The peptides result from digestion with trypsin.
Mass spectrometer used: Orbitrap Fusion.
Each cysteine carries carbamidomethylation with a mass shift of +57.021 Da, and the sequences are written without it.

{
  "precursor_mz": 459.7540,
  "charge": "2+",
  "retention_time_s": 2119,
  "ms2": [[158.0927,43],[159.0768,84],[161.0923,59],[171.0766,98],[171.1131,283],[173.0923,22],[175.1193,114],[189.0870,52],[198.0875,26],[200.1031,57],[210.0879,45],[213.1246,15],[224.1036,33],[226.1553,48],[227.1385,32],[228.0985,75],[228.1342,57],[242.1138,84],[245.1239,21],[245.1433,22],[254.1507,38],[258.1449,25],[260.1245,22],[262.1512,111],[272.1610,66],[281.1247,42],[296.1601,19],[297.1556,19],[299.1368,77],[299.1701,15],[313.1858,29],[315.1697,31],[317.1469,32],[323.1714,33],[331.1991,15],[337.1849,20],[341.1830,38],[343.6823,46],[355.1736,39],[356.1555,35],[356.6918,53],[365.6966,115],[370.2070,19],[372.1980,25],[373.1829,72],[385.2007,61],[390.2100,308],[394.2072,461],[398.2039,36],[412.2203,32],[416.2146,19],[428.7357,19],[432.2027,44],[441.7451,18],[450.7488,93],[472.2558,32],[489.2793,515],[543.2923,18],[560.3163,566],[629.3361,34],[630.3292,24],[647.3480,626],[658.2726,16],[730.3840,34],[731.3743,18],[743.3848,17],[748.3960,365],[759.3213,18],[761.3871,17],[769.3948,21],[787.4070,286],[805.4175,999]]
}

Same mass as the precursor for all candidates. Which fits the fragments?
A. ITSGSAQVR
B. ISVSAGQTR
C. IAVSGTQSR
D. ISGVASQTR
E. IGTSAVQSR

Which one? E, IGTSAVQSR.

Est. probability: 99%
Marked peaks: 175.1193: y1 | 262.1512: y2 | 390.2100: y3 | 489.2793: y4 | 245.1433: y4 2+ | 560.3163: y5 | 647.3480: y6 | 748.3960: y7 | 805.4175: y8 | 171.1131: b2 | 272.1610: b3 | 158.0927: y1-NH3 | 245.1239: y2-NH3 | 372.1980: y3-H2O | 373.1829: y3-NH3 | 472.2558: y4-NH3 | 543.2923: y5-NH3 | 629.3361: y6-H2O | 315.1697: y6-H2O 2+ | 730.3840: y7-H2O | 731.3743: y7-NH3 | 365.6966: y7-H2O 2+ | 787.4070: y8-H2O | 394.2072: y8-H2O 2+ | 254.1507: b3-H2O | 341.1830: b4-H2O | 412.2203: b5-H2O | 450.7488: precursor-H2O 2+ | 159.0768: int(GT) | 161.0923: int(TS-CO) | 171.0766: int(TS-H2O) | 189.0870: int(TS) | 228.1342: int(VQ) | 242.1138: int(TSA-H2O) | 258.1449: int(SAV) | 260.1245: int(TSA) | 299.1701: int(AVQ) | 317.1469: int(GTSA)